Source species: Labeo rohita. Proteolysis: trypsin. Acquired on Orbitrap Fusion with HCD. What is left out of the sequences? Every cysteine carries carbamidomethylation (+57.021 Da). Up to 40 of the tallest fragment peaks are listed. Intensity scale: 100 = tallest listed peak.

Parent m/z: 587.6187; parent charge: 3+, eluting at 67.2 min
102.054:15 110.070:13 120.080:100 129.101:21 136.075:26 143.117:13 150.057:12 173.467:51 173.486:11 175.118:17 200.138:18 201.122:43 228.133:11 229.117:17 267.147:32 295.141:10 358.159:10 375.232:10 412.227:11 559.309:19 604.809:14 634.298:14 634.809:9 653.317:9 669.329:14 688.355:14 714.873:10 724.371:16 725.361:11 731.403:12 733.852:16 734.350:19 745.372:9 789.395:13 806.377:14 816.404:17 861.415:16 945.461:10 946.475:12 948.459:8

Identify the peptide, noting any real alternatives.
FFEEFLSHHPDSLR (prob. 99%)

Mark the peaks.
{"102.05": "imm. E", "110.07": "imm. H", "120.08": "imm. F", "175.12": "y1", "267.15": "a2", "295.14": "b2", "375.23": "y3", "604.81": "y10²⁺", "669.33": "y11²⁺", "724.37": "y6", "733.85": "y12²⁺", "734.35": "y12²⁺+i", "948.46": "y8"}

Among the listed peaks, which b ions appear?
b2.